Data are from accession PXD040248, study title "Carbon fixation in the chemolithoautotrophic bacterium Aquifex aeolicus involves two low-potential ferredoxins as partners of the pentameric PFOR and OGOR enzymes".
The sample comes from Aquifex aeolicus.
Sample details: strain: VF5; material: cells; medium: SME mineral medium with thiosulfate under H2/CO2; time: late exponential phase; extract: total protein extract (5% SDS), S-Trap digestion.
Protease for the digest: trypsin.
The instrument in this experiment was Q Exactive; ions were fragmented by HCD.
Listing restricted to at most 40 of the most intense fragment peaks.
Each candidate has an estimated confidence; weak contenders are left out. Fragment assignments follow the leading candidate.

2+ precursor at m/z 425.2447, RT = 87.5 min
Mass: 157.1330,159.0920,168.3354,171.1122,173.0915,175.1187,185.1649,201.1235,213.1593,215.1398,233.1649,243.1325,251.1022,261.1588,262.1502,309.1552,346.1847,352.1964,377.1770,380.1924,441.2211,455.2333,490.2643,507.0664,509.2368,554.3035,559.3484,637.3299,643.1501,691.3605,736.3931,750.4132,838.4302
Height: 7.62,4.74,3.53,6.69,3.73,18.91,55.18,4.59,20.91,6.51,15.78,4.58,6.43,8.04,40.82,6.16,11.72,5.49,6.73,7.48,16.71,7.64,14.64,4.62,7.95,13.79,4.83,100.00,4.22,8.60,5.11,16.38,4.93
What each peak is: 175.1187 (y1); 262.1502 (y2); 377.1770 (y3); 490.2643 (y4); 637.3299 (y5); 750.4132 (y6); 213.1593 (b2); 185.1649 (a2); 233.1649 (LF-CO internal); 261.1588 (LF internal)
Potential peptides:
- VLFLDSR, probability 99%
PTMs: none
Formula: C39H64N10O11
Bonds covered: 6 of 6
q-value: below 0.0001
From protein: N(4)-bis(aminopropyl)spermidine synthase (bpsA, O67635)
Residues: 143-149
Species: Aquifex aeolicus
Precursor neutral mass: 848.475 Da